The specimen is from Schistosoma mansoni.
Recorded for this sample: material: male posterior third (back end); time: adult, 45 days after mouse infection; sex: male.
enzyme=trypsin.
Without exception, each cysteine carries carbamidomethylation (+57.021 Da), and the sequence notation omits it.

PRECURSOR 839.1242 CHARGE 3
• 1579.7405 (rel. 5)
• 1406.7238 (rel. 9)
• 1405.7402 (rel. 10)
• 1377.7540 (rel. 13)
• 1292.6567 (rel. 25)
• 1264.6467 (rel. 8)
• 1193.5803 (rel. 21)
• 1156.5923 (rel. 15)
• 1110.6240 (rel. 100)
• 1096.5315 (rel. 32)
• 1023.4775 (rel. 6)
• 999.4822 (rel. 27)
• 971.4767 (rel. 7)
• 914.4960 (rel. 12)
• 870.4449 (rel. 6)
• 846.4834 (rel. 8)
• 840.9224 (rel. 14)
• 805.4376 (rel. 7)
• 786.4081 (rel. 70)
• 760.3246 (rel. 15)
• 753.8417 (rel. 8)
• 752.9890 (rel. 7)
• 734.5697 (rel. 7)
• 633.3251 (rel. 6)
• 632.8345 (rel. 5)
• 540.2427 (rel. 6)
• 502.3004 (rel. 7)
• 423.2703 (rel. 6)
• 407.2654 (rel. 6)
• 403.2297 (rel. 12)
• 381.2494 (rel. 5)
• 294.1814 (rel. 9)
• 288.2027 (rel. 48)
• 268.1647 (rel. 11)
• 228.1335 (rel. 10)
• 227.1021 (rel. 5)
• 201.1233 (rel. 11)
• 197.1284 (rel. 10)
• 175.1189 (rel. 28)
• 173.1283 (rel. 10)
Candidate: KRDENLNEPPVIPVKPTTGSAPR [good, 90%]
Modified residues: none | Mass error: -1.9 ppm | Intensity explained: 61% | Bond coverage: 9 of 22 | Stretches of unproven order: K1-N7, P13-V14, P16-P22
Explained peaks: y1 175.1189 | y8 786.4081 | y9 914.4960 | y11 1110.6240 | b7 870.4449 | b8 999.4822 | b9 1096.5315 | b10 1193.5803 | b11 1292.6567 | b12 1405.7402 | a12 1377.7540 | internal-PV 197.1284 | internal-EP 227.1021 | internal-NL 228.1335 | internal-PPV 294.1814 | internal-PPVI 407.2654